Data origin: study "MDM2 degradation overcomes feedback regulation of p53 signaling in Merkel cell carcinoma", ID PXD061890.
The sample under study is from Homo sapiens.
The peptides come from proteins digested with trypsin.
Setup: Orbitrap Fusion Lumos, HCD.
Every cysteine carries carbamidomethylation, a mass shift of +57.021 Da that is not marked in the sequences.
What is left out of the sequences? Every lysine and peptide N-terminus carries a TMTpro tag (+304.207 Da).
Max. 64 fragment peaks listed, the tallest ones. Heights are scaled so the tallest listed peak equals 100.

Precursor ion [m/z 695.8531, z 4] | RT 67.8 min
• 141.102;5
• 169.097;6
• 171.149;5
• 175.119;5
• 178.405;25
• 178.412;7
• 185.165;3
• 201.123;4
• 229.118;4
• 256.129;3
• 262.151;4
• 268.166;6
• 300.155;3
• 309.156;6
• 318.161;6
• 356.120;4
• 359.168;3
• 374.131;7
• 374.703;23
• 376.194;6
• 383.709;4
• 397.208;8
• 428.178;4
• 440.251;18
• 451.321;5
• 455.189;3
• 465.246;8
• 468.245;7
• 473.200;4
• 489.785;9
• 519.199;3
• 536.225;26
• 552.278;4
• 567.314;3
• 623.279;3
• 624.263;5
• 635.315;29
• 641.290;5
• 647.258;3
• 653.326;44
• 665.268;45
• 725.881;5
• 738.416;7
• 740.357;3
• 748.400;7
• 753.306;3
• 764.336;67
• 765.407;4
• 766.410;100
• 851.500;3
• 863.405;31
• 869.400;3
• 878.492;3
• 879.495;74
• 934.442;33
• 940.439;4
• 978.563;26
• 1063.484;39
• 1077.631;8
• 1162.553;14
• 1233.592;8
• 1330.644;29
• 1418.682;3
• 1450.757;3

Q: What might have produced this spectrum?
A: CSTLLVVGDNSPAVEAVVECNSR [secure]

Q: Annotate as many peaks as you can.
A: internal-PA-CO 141.102; internal-PA 169.097; y1 175.119; internal-VE-CO 201.123; internal-VE 229.118; internal-SPA 256.129; y2 262.151; internal-PAV 268.166; internal-AVE 300.155; y3-NH3 359.168; internal-GDNS 374.131; y3 376.194; internal-PAVE 397.208; b1 465.246; internal-PAVEA 468.245; y4-NH3 519.199; y4 536.225; b2 552.278; internal-PAVEAV 567.314; b3-H2O 635.315; y5-H2O 647.258; b3 653.326; y5 665.268; a4 738.416; b4-H2O 748.400; y6 764.336; b4 766.410; a5 851.500; y7 863.405; b5 879.495; y8 934.442; b6 978.563; y9 1063.484; b7 1077.631; y10 1162.553; y11 1233.592; y12 1330.644; b11 1450.757